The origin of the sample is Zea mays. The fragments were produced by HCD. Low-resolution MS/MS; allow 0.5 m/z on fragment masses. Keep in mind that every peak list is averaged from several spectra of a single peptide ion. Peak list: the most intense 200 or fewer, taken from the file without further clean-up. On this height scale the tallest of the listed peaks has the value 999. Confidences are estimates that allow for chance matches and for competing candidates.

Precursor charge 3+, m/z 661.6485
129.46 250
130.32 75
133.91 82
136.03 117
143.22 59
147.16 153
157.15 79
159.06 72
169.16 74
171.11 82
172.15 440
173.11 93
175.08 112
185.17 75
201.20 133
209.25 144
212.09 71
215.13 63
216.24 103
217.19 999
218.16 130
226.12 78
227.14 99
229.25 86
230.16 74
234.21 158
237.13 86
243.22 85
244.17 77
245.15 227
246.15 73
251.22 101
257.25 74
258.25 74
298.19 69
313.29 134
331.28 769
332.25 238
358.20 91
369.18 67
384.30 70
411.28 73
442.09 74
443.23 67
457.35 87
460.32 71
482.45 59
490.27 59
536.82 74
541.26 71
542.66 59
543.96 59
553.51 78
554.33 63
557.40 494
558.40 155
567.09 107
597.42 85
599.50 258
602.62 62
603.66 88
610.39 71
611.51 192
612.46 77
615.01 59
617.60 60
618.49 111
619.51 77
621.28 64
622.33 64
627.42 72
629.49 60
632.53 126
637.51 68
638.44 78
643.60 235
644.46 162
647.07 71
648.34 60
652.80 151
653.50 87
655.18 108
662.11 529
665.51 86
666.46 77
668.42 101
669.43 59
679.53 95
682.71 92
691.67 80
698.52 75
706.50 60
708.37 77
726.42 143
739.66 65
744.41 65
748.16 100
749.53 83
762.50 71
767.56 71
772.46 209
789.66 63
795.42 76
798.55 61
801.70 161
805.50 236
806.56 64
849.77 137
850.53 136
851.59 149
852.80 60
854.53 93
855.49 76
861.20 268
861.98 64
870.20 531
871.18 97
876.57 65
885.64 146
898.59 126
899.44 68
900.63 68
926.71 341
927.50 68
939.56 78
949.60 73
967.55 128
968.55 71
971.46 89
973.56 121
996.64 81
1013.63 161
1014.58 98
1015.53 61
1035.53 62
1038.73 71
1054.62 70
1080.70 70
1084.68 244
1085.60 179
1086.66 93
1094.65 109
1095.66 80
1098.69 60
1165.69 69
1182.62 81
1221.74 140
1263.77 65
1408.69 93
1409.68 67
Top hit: MLEDLC[Carbamidomethyl]HAQLSQPEPSK - 99%
Modifications: carbamidomethylation on C6
Elemental formula: C83H135N23O29S2
Calculated mass: 1981.9237 Da
Stretches of unproven order: S11-Q12
What each peak is: {"217.19": "a2", "331.28": "y3", "870.20": "y15 2+", "557.40": "y5", "926.71": "y16 2+", "1084.68": "y10", "805.50": "y14 2+", "245.15": "b2", "772.46": "y7", "611.51": "y11 2+", "1085.60": "y10 isotope", "1013.63": "y9", "234.21": "y2", "558.40": "y5 isotope", "147.16": "y1", "885.64": "y8", "1221.74": "y11", "313.29": "y3-H2O", "216.24": "y2-H2O", "668.42": "y6-NH3", "748.16": "y13 2+", "1014.58": "y9 isotope", "1408.69": "b12-H2O", "597.42": "b10-H2O 2+", "691.67": "y12 2+", "460.32": "y4", "744.41": "b6-H2O"}